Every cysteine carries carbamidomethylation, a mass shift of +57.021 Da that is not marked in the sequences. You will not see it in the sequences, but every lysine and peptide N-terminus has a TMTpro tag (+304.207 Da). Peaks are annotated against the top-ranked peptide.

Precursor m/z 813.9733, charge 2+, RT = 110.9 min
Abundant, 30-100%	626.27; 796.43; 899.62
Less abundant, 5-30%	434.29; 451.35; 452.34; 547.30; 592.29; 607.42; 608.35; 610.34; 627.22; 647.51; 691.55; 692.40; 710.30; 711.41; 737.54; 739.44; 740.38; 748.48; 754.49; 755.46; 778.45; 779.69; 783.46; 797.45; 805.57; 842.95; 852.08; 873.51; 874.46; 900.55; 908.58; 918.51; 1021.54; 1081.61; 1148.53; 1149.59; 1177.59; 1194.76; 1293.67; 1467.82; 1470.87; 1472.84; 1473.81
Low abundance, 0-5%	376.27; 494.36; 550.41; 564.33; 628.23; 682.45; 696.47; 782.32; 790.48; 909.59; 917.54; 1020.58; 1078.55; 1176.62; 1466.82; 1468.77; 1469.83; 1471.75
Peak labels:
  451.35 y1
  550.41 y2
  607.42 y3
  754.49 y4
  917.54 y5
  547.30 b2
  710.30 b3
  873.51 b4
  1020.58 b5
  737.54 y4-NH3
  682.45 a3
  1148.53 a7
  452.34 y1 M+1
Candidate peptides:
#1 ELYYFGVK - 0.90
PTMs: only the fixed ones; Formula: C67[13C]14H121N11[15N]4O19; Monoisotopic mass: 1625.9314 Da; Precursor error: +0.4 ppm; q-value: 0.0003; Protein: Short-chain dehydrogenase/reductase family 9C member 7 (SDR9C7, Q8NEX9); Observed mass: 1625.932 Da; Order not shown by the fragments: E1-L2

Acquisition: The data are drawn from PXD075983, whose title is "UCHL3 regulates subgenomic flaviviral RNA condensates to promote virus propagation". The sample was prepared from Homo sapiens. The sample: strain: HEK293; material: streptavidin pulldown of cell lysate; extract: biotinylated proteins (BASU proximity labelling, streptavidin enrichment); mixed conditions: ZIKV sfRNA-BoxB or control RNA motif, Zika virus or mock infection. enzyme=trypsin. The instrument was Q Exactive HF, and the fragmentation method was CID. The fragment scans are low resolution (about ±0.5 m/z).